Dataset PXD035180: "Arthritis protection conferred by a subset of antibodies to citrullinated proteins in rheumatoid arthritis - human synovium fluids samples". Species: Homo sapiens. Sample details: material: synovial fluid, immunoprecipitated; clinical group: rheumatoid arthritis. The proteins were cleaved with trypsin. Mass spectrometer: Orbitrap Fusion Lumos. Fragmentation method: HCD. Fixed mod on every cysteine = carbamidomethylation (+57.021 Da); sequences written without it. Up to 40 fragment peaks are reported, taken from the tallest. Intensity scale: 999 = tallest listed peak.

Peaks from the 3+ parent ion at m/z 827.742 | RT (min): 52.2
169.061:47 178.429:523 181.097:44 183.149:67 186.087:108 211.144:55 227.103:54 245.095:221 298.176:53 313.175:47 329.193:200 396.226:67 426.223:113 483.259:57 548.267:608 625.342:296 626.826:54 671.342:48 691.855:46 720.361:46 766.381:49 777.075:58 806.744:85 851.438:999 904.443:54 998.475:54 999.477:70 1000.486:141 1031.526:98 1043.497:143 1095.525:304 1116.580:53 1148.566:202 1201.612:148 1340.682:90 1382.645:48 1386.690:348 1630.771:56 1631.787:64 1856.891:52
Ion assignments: 329.19 = y3, 625.34 = y6, 313.18 = y6++, 851.44 = y8, 426.22 = y8++, 998.48 = y9, 1095.53 = y10, 548.27 = y10++, 1382.65 = y13, 1043.50 = y19++, 1148.57 = y21++, 186.09 = b2, 396.23 = b4, 483.26 = b5, 1386.69 = b13, 1630.77 = b15, 1856.89 = b17, 1031.53 = y10-CH4SO, 169.06 = b2-NH3, 183.15 = int(PL-CO), 211.14 = int(PL), 227.10 = int(PE), 245.10 = int(PM(+15.99)), 298.18 = int(PLS), 1631.79 = b15 13C
Assignment: GQPLSPEKYVTS(+27.99)APM(+15.99)PEPQAPGR
Estimated probability: 0.25
Could also be: GQPLSPEKYVT(+27.99)SAPM(+15.99)PEPQAPGR (0.15)
Same sequence; the site is what is uncertain.